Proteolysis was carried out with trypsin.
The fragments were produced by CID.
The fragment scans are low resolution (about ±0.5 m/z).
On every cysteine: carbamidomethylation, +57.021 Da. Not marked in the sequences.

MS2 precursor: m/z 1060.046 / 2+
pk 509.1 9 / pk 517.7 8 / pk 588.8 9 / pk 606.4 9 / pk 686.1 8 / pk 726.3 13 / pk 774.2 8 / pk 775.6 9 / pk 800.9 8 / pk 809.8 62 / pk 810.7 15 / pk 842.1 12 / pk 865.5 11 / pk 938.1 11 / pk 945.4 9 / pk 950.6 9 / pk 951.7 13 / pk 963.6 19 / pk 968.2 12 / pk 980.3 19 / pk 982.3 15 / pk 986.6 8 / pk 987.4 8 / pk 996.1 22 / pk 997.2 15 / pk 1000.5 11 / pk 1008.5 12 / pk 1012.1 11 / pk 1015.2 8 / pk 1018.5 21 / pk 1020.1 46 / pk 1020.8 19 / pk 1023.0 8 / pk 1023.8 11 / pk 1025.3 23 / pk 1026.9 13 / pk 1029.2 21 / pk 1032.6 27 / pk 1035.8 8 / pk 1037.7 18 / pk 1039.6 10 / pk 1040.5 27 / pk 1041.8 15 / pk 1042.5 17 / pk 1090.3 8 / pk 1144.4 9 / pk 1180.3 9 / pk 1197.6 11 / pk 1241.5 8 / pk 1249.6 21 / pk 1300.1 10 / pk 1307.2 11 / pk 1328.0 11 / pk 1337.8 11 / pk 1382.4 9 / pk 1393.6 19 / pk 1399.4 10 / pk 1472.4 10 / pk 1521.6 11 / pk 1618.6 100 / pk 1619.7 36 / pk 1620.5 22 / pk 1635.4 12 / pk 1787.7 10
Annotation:
- y8, 950.6
- y11 +PSD, 1249.6
- y13 +SG, 1393.6
- y15 +GA, 1521.6
- y16 +P, 1618.6
- y16²⁺, 809.8
- b8, 726.3
- y16 M+1, 1619.7
Plausible peptides:
- NVSSLPGASGPSDLHPYPVPK - 0.90
PTMs: none
Theoretical neutral mass: 2118.0746 Da
Explained intensity: 27%